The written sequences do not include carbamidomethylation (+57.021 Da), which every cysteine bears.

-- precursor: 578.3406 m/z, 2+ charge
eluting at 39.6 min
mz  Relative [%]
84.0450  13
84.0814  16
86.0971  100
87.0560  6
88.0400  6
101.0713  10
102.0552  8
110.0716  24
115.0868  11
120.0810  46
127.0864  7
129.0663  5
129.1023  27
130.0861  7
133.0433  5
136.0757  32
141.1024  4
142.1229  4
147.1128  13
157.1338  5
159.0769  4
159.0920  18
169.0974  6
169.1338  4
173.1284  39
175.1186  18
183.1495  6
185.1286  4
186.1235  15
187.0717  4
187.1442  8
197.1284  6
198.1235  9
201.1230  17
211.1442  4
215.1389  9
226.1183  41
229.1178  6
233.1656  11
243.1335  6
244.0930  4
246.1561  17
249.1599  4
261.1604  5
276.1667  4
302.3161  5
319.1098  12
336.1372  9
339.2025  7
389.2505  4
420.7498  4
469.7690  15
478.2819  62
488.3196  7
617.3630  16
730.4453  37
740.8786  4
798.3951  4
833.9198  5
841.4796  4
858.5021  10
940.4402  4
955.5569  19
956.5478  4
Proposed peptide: SLPQIEVLTR
Confidence: 99%
Modifications: none
Molecular formula: C51H90N14O16
Share of listed intensity explained: 57%
Cleavages seen: 8 of 9
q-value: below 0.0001
Taxon: Giardia duodenalis
Measured neutral mass: 1154.667 Da
Ion assignments:
y1: 175.1186
y2: 276.1667
y3: 389.2505
y4: 488.3196
y5: 617.3630
y6: 730.4453
y7: 858.5021
y8: 955.5569
y8++: 478.2819
b2: 201.1230
y7-NH3: 841.4796
y7-H2O++: 420.7498
y8-NH3++: 469.7690
a2: 173.1284
int(LP-CO): 183.1495
int(LT-CO): 187.1442
int(LT-H2O): 197.1284
int(PQ-CO): 198.1235
int(LP): 211.1442
int(LT): 215.1389
int(PQ): 226.1183
int(EV): 229.1178
int(IE): 243.1335
int(LPQ): 339.2025
imm(E-H2O): 84.0450
imm(L/I): 86.0971
imm(Q): 101.0713
imm(E): 102.0552

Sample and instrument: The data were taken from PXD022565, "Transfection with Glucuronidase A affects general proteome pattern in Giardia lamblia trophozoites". Taxonomy: Giardia duodenalis assemblage B. Sample conditions: strain: WBC6; material: trophozoites; genotype: wild type (untransfected); medium: modified TYI-S-33. Proteins were cut into peptides with trypsin. Fragmentation was carried out by HCD, with Q Exactive HF as the instrument.